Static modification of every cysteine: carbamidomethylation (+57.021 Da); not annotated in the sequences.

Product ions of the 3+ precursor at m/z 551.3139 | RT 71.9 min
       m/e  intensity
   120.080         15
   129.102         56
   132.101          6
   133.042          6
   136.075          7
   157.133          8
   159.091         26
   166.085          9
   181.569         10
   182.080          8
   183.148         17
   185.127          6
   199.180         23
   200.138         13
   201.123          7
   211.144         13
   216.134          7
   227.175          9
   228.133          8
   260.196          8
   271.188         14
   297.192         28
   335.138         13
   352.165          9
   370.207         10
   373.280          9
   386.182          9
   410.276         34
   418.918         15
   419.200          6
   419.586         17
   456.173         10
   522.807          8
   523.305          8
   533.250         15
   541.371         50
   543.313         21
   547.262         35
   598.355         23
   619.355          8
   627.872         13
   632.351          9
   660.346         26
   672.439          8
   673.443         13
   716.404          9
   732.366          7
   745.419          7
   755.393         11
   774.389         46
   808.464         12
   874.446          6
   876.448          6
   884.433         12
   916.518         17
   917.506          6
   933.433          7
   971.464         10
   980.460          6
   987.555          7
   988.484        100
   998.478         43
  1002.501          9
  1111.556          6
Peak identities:
y1 132.101
y2-H2O 227.175
y5²⁺ 271.188
y3 373.280
y5 541.371
b5 543.313
y12-H2O²⁺ 632.351
b7 755.393
b8 884.433
b9-H2O 980.460
b9 998.478
b10 1111.556
Call: KELTAPDENIPAKIL
Match confidence: secure, 99%
Not ruled out: none
Modified residues: none; Calculated mass: 1650.9192 Da; Precursor mass error: +0.4 ppm; Explained intensity: 20%; Backbone bonds with an ion: 7 of 14; Protein match: DNA topoisomerase 1 (TOP1, P11387); Protein positions: 603-617; Precursor neutral mass: 1650.920 Da

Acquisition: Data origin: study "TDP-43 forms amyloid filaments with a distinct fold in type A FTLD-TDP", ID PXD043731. The sample was prepared from Homo sapiens. Digest: chymotrypsin. Instrument used: Orbitrap Eclipse. Fragmentation used: HCD.